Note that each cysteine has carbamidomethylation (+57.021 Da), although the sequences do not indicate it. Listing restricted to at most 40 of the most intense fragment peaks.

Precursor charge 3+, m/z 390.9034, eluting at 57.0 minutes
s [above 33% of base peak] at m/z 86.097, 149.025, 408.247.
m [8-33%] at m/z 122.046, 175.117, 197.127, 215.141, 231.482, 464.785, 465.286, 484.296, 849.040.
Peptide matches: {"ELINSLGLRR": 0.90}
Modified residues: none
Elemental formula: C50H91N17O15
Theoretical neutral mass: 1169.6881 Da
Bonds covered: 3 of 9
Protein's organism: Streptococcus pneumoniae
Observed mass: 1169.688 Da
Order not shown by the fragments: E1-L2, N4-R9
Peak annotations:
86.10 → Imm-L/I
408.25 → y7 2+
484.30 → y4-NH3
465.29 → y8 2+ isotope
464.79 → y8 2+
215.14 → a2
175.12 → y1

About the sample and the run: This sample is of Streptococcus pneumoniae TIGR4 origin. Sample details: strain: TIGR4; material: purified 70S ribosome; extract: in-gel trypsin digest, three gel slices. Digestion was done with trypsin. Instrument for these spectra: Q Exactive HF.